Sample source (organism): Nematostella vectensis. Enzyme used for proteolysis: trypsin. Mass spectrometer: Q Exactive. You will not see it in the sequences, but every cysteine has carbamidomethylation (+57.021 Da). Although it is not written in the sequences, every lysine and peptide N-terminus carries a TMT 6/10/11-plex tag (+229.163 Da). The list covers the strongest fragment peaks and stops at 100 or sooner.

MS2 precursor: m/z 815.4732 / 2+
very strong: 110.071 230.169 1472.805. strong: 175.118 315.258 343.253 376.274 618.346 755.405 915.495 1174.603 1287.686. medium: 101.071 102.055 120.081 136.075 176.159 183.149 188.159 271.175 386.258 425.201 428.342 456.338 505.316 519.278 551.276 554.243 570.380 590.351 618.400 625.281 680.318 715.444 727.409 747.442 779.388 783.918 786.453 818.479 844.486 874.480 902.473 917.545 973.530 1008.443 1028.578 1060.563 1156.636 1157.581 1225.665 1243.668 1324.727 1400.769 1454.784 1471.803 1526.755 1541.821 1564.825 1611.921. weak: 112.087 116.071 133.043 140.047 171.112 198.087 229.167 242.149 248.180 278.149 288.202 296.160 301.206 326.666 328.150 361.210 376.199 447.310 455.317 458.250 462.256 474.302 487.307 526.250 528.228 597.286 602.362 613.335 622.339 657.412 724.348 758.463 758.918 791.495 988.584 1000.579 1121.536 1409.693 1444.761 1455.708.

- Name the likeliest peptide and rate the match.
  LINSEEIQSVIR
Assignment confidence: 99%
Other contenders: none

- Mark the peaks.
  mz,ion
175.118,y1
288.202,y2
474.302,y4
602.362,y5
715.444,y6
844.486,y7
973.530,y8
1060.563,y9
1174.603,y10
1287.686,y11
343.253,b1
456.338,b2
570.380,b3
657.412,b4
786.453,b5
915.495,b6
1028.578,b7
1156.636,b8
1243.668,b9
271.175,y2-NH3
1157.581,y10-NH3
1225.665,b9-H2O
1324.727,b10-H2O
315.258,a1
428.342,a2
758.463,a5
1000.579,a7
101.071,immonium Q
102.055,immonium E
112.087,immonium R-NH3
230.169,tag ion